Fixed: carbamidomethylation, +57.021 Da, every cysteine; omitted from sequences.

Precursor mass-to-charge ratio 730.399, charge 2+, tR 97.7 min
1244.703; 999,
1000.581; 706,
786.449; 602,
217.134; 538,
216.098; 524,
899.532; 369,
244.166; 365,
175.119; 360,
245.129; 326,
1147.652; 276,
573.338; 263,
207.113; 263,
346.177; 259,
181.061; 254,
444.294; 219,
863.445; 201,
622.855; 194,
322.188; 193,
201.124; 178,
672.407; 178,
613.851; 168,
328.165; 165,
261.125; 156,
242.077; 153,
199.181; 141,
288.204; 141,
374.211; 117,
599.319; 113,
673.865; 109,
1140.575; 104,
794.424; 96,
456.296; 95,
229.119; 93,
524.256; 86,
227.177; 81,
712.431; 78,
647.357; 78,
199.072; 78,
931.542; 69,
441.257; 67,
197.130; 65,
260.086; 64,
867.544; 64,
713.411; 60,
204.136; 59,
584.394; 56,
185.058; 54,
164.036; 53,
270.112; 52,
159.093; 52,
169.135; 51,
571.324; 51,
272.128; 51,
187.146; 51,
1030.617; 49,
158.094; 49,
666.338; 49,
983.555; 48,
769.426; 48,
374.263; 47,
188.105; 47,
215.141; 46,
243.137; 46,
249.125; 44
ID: SQPFTINVEGVIR
Chance of being right: 99%
Mods: none
Calculated monoisotopic mass: 1458.7831 Da
Cleavages seen: 10 of 12
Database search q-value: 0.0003
Neutral mass: 1458.783 Da
Residues the ladder does not order: S1-Q2, G10-V11
Explained peaks: 158.09 y1-NH3, 175.12 y1, 187.15 int. TI-CO, 188.11 a2, 197.13 int. TI-H2O, 199.07 b2-NH3, 201.12 int. VE-CO, 215.14 int. TI, 216.10 b2, 217.13 int. PF-CO, 229.12 int. VE, 245.13 int. PF, 249.13 int. FT, 288.20 y2, 328.17 int. PFT-H2O, 346.18 int. PFT, 444.29 y4, 573.34 y5, 613.85 y11-H2O++, 622.86 y11++, 672.41 y6, 769.43 y7-NH3, 786.45 y7, 899.53 y8, 983.56 y9-NH3, 1000.58 y9, 1147.65 y10, 1244.70 y11

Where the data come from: Sample: Bombyx mori. The enzyme used for digestion was trypsin. Recorded with HCD fragmentation (instrument: Orbitrap Exploris 480).